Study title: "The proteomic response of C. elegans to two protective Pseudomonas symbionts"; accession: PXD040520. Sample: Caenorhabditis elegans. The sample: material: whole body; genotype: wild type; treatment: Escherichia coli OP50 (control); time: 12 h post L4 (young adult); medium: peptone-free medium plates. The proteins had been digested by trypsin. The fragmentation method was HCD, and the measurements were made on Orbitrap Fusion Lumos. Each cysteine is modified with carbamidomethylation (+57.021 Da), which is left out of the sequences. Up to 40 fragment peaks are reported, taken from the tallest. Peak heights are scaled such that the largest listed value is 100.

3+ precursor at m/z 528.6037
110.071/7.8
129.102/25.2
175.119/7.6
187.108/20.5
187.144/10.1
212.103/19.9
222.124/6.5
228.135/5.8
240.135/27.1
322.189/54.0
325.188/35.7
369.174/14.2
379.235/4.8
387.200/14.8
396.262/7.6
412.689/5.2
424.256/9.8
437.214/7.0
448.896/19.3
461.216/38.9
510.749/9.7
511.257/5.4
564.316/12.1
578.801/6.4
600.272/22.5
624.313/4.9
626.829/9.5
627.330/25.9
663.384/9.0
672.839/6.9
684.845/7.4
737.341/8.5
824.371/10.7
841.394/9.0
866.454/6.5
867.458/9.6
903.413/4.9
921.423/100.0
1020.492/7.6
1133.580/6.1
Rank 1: (pyro)-QKPNLVPSHYDFR, probability 99%
Mods: cyclisation to pyroglutamate on the N-terminus | Formula: C73H106N20O20 | Calculated mass: 1582.7892 Da | Precursor error: +0.0 ppm | Intensity explained: 70% | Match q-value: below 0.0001 | Observed mass: 1582.789 Da | Order taken from the database: Q1-K2, H9-Y10
Labelled peaks: y1 = 175.119, y2 = 322.189, y3 = 437.214, y5 = 737.341, y5(2+) = 369.174, y6 = 824.371, y6(2+) = 412.689, y7 = 921.423, y7(2+) = 461.216, y8 = 1020.492, y8(2+) = 510.749, y9 = 1133.580, y10(2+) = 624.313, y11(2+) = 672.839, y11(3+) = 448.896, b2 = 240.135, b5 = 564.316, b6 = 663.384, y7-18 = 903.413, b2-18 = 222.124, internal PN = 212.103, internal NL = 228.135, internal PNL = 325.188, internal PNLV = 424.256, immonium H = 110.071